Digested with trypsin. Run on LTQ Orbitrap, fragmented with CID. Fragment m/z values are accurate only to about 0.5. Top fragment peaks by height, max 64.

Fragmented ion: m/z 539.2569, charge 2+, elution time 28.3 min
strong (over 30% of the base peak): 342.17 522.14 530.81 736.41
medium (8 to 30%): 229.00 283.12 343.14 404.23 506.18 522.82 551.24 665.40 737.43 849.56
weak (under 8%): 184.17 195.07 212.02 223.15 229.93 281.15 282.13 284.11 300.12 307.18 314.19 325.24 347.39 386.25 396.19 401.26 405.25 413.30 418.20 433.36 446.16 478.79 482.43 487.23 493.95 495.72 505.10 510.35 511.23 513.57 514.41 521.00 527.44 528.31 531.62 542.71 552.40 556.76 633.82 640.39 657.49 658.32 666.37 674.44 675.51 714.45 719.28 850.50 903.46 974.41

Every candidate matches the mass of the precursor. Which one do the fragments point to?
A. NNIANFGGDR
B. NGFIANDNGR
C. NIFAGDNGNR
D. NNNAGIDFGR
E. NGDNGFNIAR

A, namely NNIANFGGDR. Counting the matched b and y ions gives 13 for A, 2 for B, 4 for C, 6 for D and 5 for E.

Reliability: 99%
Identified fragments: 212.02 -> b2-NH3, 229.00 -> b2, 314.19 -> a3, 325.24 -> b3-NH3, 342.17 -> b3, 396.19 -> b4-NH3, 404.23 -> y4, 405.25 -> y4 isotope, 413.30 -> b4, 482.43 -> y9 2+, 527.44 -> b5, 551.24 -> y5, 552.40 -> y5 isotope, 657.49 -> b6-NH3, 665.40 -> y6, 666.37 -> y6 isotope, 674.44 -> b6, 675.51 -> b6 isotope, 714.45 -> b7-NH3, 736.41 -> y7, 737.43 -> y7 isotope, 849.56 -> y8, 850.50 -> y8 isotope, 903.46 -> b9